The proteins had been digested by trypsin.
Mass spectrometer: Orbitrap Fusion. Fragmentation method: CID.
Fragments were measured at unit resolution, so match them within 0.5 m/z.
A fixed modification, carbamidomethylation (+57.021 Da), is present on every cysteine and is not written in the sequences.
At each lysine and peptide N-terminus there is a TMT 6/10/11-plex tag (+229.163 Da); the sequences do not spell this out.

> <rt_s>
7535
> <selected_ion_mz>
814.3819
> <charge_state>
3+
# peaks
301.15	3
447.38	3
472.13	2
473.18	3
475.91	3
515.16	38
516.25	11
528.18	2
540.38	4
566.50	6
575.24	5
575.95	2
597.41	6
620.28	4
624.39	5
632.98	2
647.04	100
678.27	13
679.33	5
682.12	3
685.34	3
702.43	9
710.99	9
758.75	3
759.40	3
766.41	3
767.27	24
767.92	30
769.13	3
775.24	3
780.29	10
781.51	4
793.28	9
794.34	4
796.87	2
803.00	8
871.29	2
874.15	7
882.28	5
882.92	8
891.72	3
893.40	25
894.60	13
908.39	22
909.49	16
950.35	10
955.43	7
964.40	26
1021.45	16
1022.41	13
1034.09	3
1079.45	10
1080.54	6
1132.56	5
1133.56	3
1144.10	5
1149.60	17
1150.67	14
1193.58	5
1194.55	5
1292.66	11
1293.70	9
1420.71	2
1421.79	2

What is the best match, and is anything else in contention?
ENFCIGENVQLDDYPYVH
Reliability: secure

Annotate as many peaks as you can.
y4 at 515.16, y5 at 678.27, y6 at 793.28, y7 at 908.39, y8 at 1021.45, y9 at 1149.60, y9++ at 575.24, b2 at 473.18, b3 at 620.28, b4 at 780.29, b5 at 893.40, b6 at 950.35, b7 at 1079.45, b8 at 1193.58, b9 at 1292.66, b9++ at 647.04, b10 at 1420.71, b10++ at 710.99, b11++ at 767.27, b13++ at 882.28, b14++ at 964.40, y6-H2O at 775.24, y4 M+1 at 516.25, y5 M+1 at 679.33, y6 M+1 at 794.34, b5 M+1 at 894.60, y7 M+1 at 909.49, y8 M+1 at 1022.41, b7 M+1 at 1080.54, y9 M+1 at 1150.67, b8 M+1 at 1194.55, b9 M+1 at 1293.70, b10 M+1 at 1421.79

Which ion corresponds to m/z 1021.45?
At m/z 1021.45 the ion is y8, which denotes the last 8 residues (LDDYPYVH), charge 1+.

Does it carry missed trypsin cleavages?
No site was missed.